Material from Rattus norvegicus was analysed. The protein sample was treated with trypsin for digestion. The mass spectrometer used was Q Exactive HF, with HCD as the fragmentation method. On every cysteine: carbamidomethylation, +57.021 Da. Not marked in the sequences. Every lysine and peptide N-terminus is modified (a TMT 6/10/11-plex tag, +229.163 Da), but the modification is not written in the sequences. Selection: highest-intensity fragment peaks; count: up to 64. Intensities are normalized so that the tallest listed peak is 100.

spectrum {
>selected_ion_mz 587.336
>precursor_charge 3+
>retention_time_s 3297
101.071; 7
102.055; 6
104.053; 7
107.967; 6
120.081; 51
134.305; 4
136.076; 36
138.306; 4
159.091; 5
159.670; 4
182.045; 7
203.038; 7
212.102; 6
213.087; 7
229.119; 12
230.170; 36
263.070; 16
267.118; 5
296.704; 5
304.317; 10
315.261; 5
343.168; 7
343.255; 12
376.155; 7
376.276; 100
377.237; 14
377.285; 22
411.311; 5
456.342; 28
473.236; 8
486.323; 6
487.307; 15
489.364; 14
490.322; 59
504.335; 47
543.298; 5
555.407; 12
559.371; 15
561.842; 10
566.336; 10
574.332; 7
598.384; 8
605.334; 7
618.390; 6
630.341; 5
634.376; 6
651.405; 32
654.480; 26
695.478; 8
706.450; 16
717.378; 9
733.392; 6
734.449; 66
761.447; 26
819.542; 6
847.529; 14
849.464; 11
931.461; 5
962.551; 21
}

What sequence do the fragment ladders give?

Precursor neutral mass is 1758.986 Da (m/z 587.336, charge state 3+).

The y ladder begins at 19.018 (water plus a proton) and is read from the C-terminus:
y1 376.276: +357.258 = K(+229.16)
y2 504.335: +128.059 = Q
y3 651.405: +147.070 = F
Difference between MH+ and the last y ion: 1108.59 = an unassigned stretch

b series from the N-terminal end, starting value H+ (1.007):
b1 377.237: +376.230 = F with the terminal +229.16
b2 490.322: +113.085 = L/I
b4 734.449: +244.127 = a gap that may be F + P, or L/I + M (this step gives no order)
b5 847.529: +113.080 = L/I
b6 962.551: +115.022 = D

Joining the ladders at b 962.551 and y 651.405: 147.04 = M(+15.99)

Putting the steps together: FL(244.127 Da)LDM[Oxidation]FQK. This is not a full sequence. Mass does not tell L from I, so L stands for either.

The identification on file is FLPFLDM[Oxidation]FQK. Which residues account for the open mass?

244.127 Da is PF, whose residues add up to 244.121.
Calculated mass 1758.978 Da; observed 1758.986 Da.

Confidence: confident, 99%
What each peak is: 376.276 y(1) +K, 504.335 y(2) +Q, 651.405 y(3) +F, 377.237 b(1) +F, 490.322 b(2) +L, 734.449 b(4) +PF, 847.529 b(5) +L, 962.551 b(6) +D, 486.323 y(2)-H2O, 487.307 y(2)-NH3, 634.376 y(3)-NH3, 849.464 y(5)-CH4SO, 706.450 a(4), 229.119 int. LD, 263.070 int. DM[Oxidation], 376.155 int. LDM[Oxidation], 101.071 immonium Q, 104.053 immonium M, 120.081 immonium F, 230.170 tag ion